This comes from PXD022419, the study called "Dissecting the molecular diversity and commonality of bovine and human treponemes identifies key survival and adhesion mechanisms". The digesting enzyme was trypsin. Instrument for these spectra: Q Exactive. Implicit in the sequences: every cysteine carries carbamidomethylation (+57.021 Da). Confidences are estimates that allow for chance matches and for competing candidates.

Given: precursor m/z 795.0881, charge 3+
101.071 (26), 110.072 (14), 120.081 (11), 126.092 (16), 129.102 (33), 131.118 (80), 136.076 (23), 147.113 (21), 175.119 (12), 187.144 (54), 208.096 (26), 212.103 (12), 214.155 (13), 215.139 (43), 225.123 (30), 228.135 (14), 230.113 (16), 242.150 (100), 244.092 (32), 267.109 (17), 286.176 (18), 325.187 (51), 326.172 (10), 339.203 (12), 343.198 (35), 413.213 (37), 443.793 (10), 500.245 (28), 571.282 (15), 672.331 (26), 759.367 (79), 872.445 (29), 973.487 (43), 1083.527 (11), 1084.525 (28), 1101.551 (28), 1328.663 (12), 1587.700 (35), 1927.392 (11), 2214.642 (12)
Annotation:
ion	m/z
y1 +K	147.113
y3 +HE	413.213
y4 +S	500.245
y5 +A	571.282
y6 +T	672.331
y7 +S	759.367
y8 +L	872.445
y9 +T	973.487
y10 +Q	1101.551
y12 +NI	1328.663
b2 +IQ	242.150
b3 +T	343.198
y1-H2O	129.102
y10-NH3	1084.525
b2-NH3	225.123
b3-H2O	325.187
b3-NH3	326.172
a2	214.155
internal TL-CO	187.144
internal QT-H2O	212.103
internal TL	215.139
internal LN	228.135
internal QT	230.113
internal NE	244.092
internal HE	267.109
internal TLA	286.176
immonium Q	101.071
immonium H	110.072
Best hit: IQTLAATLNENIQTLSTASHEK
How sure: secure, 99%
Mods: none
Chemical formula: C101H171N29O37
Error: +1.4 ppm
Share of listed intensity explained: 77%
Protein match: Uncharacterized protein (FUT82_04485, A0A0B7GW31)
Protein positions: 344-365